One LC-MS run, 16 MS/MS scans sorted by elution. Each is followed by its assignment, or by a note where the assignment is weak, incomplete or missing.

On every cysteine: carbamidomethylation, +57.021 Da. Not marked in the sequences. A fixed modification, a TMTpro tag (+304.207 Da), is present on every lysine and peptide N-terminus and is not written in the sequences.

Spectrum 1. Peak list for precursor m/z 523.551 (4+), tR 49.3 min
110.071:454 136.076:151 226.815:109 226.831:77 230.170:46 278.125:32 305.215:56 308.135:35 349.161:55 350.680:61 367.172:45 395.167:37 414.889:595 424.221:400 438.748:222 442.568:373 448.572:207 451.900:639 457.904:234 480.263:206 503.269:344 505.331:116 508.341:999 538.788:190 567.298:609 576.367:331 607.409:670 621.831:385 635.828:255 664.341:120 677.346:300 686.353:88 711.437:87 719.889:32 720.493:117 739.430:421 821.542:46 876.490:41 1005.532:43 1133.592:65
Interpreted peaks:
mz,ion
110.071,Imm-H
136.076,Imm-Y
305.215,cleaved tag
367.172,internal AGHT
395.167,internal HEAG
424.221,b9+++
438.748,b5++
457.904,b10+++
503.269,b6++
505.331,b2
508.341,y2
538.788,b7++
567.298,b8++
576.367,b3
607.409,y3
635.828,b9++
677.346,b10-H2O++
686.353,b10++
711.437,a4
720.493,y4
739.430,b4
821.542,y5
876.490,b5
1005.532,b6
1133.592,b8
Rank 1: VTAYHEAGHTLVGK
Confidence in the match: 99%

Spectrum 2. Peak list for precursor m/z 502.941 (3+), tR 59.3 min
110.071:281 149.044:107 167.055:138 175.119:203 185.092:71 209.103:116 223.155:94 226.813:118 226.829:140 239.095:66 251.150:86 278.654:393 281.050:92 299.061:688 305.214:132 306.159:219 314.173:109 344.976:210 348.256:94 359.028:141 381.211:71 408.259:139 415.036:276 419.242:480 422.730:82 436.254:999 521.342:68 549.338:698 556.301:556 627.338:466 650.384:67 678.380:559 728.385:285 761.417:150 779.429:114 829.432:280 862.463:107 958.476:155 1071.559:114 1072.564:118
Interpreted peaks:
mz,ion
110.071,Imm-H
175.119,y1
209.103,internal AH
223.155,internal HI-CO
251.150,internal HI
278.654,y4++
305.214,cleaved tag
306.159,y2
314.173,y5++
408.259,a1
419.242,y3
436.254,b1
521.342,a2
549.338,b2
556.301,y4
627.338,y5
650.384,a3
678.380,b3
728.385,y6
761.417,b4-H2O
779.429,b4
829.432,y7
862.463,b5-H2O
958.476,y8
1071.559,y9
1072.564,y9 isotope
Rank 1: MLETTAHIMR
Confidence in the match: 99%

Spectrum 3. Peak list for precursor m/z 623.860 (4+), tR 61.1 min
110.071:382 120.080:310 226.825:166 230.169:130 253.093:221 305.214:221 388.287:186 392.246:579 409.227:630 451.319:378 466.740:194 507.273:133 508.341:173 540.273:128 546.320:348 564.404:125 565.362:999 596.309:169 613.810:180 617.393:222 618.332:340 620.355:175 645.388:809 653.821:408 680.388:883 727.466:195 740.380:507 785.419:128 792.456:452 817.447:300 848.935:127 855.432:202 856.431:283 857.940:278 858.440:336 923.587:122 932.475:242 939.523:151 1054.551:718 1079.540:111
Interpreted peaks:
mz,ion
305.214,cleaved tag
392.246,a1
451.319,y1
507.273,b2
564.404,y2
620.355,b3
727.466,y3
785.419,b10++
923.587,y5
Rank 1: DSLGNDSSGKPVYLK
Confidence in the match: 90%
Likely also present: SPGVFFDHDGGK (3+), giving y2 508.341, b3 546.320, y3 565.362, b4 645.388, y4 680.388, b5 792.456, y5 817.447, y6 932.475, b6 939.523, b7 1054.551, y7 1079.540

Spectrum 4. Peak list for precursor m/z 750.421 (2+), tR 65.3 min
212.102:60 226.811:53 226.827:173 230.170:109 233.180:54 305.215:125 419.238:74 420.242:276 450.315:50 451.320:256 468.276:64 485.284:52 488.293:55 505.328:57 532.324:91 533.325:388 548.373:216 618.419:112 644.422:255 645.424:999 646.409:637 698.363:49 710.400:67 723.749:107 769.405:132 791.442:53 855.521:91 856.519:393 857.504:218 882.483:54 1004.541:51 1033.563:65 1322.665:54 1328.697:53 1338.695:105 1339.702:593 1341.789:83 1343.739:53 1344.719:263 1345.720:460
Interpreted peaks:
mz,ion
305.215,cleaved tag
468.276,b1
710.400,b3
Rank 1: YLELTVQSSR
Confidence in the match: 60%

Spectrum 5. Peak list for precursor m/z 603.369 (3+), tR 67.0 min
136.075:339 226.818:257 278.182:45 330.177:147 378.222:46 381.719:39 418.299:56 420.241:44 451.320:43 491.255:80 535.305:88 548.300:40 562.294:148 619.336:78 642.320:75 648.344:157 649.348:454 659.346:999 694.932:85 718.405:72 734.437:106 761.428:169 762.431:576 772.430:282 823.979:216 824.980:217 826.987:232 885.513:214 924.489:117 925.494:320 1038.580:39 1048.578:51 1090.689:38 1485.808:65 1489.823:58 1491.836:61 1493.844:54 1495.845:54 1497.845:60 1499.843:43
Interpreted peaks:
mz,ion
420.241,b1
548.300,b3
619.336,b4
694.932,y10++
718.405,b5
1090.689,y6
Rank 1: DGAAVLQELKR
Confidence in the match: 90%
Likely also present: TENLYILPASQTR (3+), giving y4 491.255, b2 535.305, y5 562.294, b3 649.348, y6 659.346, b4 762.431, y7 772.430, y8 885.513, b5 925.494, b6 1038.580, y9 1048.578

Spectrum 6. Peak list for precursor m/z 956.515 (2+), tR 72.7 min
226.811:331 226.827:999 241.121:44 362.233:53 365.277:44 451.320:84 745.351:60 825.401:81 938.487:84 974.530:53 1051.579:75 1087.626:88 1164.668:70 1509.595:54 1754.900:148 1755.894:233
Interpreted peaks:
mz,ion
362.233,b1
825.401,b6
938.487,b7
974.530,y8
1051.579,b8
1087.626,y9
1164.668,b9
Rank 1: GYGAGDLILYAPQNR
Confidence in the match: 90%

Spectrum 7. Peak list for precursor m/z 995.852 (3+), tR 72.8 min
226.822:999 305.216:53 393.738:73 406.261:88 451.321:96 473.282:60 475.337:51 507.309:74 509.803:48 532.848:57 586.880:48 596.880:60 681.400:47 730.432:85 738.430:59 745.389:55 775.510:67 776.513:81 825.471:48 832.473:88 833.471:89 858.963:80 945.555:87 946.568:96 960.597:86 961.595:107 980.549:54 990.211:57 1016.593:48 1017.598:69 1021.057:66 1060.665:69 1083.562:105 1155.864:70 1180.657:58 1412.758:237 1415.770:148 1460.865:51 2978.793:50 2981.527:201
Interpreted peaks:
mz,ion
305.216,cleaved tag
451.321,y1
475.337,b3++
532.848,b4++
596.880,b5++
681.400,y3
738.430,y4
825.471,y5
858.963,b9++
1083.562,y8
Rank 1: KLVDQFDM(ox)DWGSNSGTEK
Confidence in the match: 90%

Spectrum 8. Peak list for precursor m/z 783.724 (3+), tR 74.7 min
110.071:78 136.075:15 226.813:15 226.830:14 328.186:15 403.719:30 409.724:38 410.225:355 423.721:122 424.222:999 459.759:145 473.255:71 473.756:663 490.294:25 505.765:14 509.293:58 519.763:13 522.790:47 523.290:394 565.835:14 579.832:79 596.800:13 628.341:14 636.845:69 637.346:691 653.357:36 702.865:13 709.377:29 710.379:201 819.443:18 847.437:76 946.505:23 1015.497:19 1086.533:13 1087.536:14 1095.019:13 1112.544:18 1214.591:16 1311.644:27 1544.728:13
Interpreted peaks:
mz,ion
136.075,Imm-Y
403.719,b4++
519.763,b6++
596.800,b8++
1015.497,y8
1086.533,y9
1087.536,y9 isotope
1214.591,y11
1311.644,y12
Rank 1: RETDTMPGAAGSSWYFLR
Confidence in the match: 90%

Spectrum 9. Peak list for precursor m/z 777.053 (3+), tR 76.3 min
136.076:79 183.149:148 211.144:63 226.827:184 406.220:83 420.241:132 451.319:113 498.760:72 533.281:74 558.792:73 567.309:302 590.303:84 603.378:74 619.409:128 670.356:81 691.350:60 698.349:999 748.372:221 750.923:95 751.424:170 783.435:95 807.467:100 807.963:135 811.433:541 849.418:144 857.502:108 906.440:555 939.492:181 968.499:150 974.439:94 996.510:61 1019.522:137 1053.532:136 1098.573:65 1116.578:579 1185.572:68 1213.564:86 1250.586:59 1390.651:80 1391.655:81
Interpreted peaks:
mz,ion
183.149,internal PL-CO
211.144,internal PL
420.241,b1
533.281,y5
558.792,y12++
567.309,b2
590.303,y6
670.356,a3
691.350,y7
698.349,b3
748.372,y8
783.435,a4
811.433,b4
849.418,y9
906.440,y10
939.492,b5
996.510,b6
1019.522,y11
1053.532,b7
1098.573,y12-H2O
1116.578,y12
1185.572,a8
1213.564,b8
1390.651,y15
1391.655,y15 isotope
Rank 1: DFMIQGGCPLGTGTGGPGFR
Confidence in the match: 99%
Likely also present: IANYSDIYINDAFGASHR (3+), giving b3 603.378, b6 968.499, y9 974.439, y11 1250.586

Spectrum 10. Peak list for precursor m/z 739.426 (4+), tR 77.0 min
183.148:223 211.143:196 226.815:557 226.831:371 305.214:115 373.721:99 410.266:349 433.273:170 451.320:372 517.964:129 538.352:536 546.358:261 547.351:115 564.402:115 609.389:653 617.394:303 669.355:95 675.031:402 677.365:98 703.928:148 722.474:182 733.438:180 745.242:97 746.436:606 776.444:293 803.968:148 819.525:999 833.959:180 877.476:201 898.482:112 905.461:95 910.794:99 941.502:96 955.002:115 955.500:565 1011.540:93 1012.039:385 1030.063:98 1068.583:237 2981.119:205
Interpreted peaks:
mz,ion
183.148,internal LP-CO
211.143,internal LP
305.214,cleaved tag
410.266,y5++
433.273,b1
451.320,y1
538.352,y2
546.358,b2
547.351,internal NK
609.389,y3
617.394,b3
722.474,y4
746.436,b4
776.444,b8++
819.525,y5
833.959,b9++
877.476,b5
898.482,b10++
955.500,b11++
1012.039,b12++
1068.583,b13++
Rank 1: QLAEMQNKDENLLPLASK
Confidence in the match: 99%

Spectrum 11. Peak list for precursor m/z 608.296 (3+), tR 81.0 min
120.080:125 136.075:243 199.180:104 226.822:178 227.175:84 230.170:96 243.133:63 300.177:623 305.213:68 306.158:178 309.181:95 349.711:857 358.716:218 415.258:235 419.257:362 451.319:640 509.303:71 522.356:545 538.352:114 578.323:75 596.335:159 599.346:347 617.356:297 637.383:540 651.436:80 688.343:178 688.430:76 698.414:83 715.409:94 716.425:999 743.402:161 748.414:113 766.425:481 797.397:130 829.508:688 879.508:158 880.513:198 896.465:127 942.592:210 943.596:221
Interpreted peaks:
mz,ion
120.080,Imm-F
136.075,Imm-Y
305.213,cleaved tag
306.158,y2
509.303,b2
578.323,b3-H2O
596.335,b3
688.343,y6
715.409,a4
743.402,b4
Rank 1: GFSFYNDGPLDMR
Confidence in the match: 90%
Likely also present: NPTVLLIEDAK (3+), giving y1 451.319, y2 522.356, b3 617.356, y3 637.383, b4 716.425, y4 766.425, b5 829.508, y5 879.508, b6 942.592

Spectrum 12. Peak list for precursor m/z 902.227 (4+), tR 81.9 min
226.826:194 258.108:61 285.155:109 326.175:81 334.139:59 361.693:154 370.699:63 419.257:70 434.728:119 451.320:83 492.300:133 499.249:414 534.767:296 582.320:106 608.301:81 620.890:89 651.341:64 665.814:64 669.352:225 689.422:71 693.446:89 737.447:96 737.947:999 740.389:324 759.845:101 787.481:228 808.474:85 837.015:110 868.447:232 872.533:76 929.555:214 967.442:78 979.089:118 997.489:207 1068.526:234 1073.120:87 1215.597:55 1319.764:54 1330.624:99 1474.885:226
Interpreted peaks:
mz,ion
258.108,internal QE
285.155,internal VNA
334.139,internal AFD
419.257,b1
451.320,y1
492.300,y7+++
582.320,b2
620.890,y5++
651.341,b3-H2O
669.352,b3
689.422,y6++
693.446,y3
737.947,y7++
740.389,b4
787.481,y8++
808.474,y4
837.015,y9++
868.447,b5
872.533,y10++
929.555,y11++
979.089,y12++
997.489,b6
1068.526,b7
1073.120,y14++
1215.597,b8
1330.624,b9
1474.885,y7
Rank 1: NYSAQEAFDMGMVNAVVPHKDLEK
Confidence in the match: 99%

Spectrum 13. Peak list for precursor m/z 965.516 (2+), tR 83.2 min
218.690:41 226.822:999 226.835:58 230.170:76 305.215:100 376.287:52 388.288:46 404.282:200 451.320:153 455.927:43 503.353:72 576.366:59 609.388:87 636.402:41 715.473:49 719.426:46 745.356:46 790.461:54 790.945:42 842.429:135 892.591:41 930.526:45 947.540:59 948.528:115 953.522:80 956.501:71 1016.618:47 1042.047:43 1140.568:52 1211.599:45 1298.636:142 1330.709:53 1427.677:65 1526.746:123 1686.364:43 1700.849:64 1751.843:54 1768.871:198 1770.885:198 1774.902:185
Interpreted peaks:
mz,ion
305.215,cleaved tag
376.287,a1
404.282,b1
503.353,b2
719.426,b4
790.461,b5
953.522,b6
956.501,parent-H2O++
1140.568,y9
1211.599,y10
1298.636,y11
1427.677,y12
1526.746,y13
Rank 1: VVESAYWVSELSTR
Confidence in the match: 90%

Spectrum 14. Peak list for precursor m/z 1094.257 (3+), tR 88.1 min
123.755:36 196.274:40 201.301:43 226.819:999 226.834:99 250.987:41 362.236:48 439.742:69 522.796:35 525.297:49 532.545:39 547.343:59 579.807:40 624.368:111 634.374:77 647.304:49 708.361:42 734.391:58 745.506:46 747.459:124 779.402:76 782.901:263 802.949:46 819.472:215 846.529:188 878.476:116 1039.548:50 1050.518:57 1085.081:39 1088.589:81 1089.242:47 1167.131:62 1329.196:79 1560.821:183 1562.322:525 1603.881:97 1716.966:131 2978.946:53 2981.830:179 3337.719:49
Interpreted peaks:
mz,ion
362.236,b1
525.297,b2
624.368,b3
782.901,b11++
819.472,y7
1039.548,b16++
1088.589,parent-NH3+++
1329.196,y24++
1603.881,y15
1716.966,y16
Rank 1: GYVPVENRETDLPVGFIGVDALYSPIR
Confidence in the match: 90%

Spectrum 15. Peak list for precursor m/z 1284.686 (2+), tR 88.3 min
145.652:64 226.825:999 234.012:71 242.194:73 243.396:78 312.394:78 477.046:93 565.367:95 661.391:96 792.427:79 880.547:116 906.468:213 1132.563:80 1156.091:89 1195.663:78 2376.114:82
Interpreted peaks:
mz,ion
565.367,y2
661.391,b4
792.427,b5
880.547,y5
906.468,b6
1132.563,b8
1195.663,y7
Rank 1: GLGEMNPEQLWETTLNK
Confidence in the match: 90%

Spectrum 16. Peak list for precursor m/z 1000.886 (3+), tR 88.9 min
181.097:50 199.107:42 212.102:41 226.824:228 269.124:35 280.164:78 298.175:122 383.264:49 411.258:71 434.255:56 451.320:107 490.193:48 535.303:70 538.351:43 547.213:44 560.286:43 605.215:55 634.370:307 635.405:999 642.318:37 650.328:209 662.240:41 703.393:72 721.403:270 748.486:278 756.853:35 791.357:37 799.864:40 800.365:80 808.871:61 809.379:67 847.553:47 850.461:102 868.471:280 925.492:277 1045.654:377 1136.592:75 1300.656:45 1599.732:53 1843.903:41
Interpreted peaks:
mz,ion
181.097,internal PT-H2O
199.107,internal PT
212.102,internal PN
269.124,internal GPN
280.164,internal PTV-H2O
298.175,internal PTV
411.258,internal IPTV
434.255,b1
451.320,y1
490.193,internal PNYD
535.303,b2
538.351,y2
605.215,internal PNYDD
634.370,b3
635.405,y3
703.393,b4-H2O
721.403,b4
748.486,y4
847.553,y5
850.461,b5-H2O
868.471,b5
925.492,b6
1045.654,y7
1136.592,b8
Rank 1: ETVSFGPNYDDSLLIPTVLPSK
Confidence in the match: 99%

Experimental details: The sample originates from Bdellovibrio bacteriovorus HD100. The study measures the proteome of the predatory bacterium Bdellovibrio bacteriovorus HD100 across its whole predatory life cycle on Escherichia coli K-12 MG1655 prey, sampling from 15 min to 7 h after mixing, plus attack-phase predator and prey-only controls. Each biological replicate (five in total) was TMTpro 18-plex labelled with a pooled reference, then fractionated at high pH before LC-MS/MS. Conditions of this sample: strain: HD100 and K-12 MG1655; material: cell pellet; genotype: wild type; medium: Ca/HEPES buffer. Digestion protease: trypsin. Source instrument: Orbitrap Fusion Lumos.